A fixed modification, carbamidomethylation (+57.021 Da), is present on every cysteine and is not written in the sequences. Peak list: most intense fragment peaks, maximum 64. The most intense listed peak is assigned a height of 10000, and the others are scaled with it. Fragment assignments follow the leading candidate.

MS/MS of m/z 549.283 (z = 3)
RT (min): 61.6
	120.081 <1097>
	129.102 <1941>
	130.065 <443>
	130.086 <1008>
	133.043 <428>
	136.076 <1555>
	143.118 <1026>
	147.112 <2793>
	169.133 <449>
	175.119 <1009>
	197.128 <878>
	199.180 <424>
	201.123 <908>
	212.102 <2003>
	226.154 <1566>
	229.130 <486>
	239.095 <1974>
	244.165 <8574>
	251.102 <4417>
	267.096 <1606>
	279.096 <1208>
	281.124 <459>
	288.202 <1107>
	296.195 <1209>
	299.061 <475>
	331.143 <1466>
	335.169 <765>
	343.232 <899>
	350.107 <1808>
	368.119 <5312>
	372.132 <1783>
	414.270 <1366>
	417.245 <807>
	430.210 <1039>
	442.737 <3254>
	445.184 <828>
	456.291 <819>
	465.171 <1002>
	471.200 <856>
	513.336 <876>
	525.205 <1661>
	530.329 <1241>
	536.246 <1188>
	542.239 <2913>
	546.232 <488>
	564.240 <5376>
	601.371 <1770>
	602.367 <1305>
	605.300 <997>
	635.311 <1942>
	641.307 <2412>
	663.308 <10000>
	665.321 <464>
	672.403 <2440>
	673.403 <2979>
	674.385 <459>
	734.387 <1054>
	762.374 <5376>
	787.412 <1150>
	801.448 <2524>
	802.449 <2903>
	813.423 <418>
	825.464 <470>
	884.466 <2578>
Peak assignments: 147.11 -> y1; 244.17 -> y2; 343.23 -> y3; 414.27 -> y4; 513.34 -> y5; 787.41 -> y7; 884.47 -> y8; 442.74 -> y8++; 368.12 -> b3; 465.17 -> b4; 564.24 -> b5; 663.31 -> b6; 762.37 -> b7; 129.10 -> y1-H2O; 130.09 -> y1-NH3; 226.15 -> y2-H2O; 350.11 -> b3-H2O; 546.23 -> b5-H2O; 536.25 -> a5; 635.31 -> a6; 734.39 -> a7; 169.13 -> PV-CO internal; 197.13 -> PV internal; 212.10 -> PN internal; 296.20 -> PVV internal; 331.14 -> CVA internal; 372.13 -> PNC internal; 430.21 -> CVAV internal; 445.18 -> NCVA internal; 471.20 -> VPNC internal; 542.24 -> PNCVA internal; 641.31 -> PNCVAV internal; 133.04 -> immonium C(cam)
Best hit: DDHPVVVPNCVAVPK - high, 99%
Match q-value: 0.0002
Protein match: Actin-like protein ARP8 (ARP8, Q12386)
Residues: 285-299

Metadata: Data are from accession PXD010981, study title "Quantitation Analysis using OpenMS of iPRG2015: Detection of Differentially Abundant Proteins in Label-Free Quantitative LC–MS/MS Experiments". The sample was obtained from Saccharomyces cerevisiae. Sample details: strain: S288c (ATCC 204508); material: tryptic digest of whole cells with spiked-in protein digests; spike-in mixture: sample 1. Peptides were produced with trypsin as the protease. Instrument used: Q Exactive. Fragmentation used: HCD.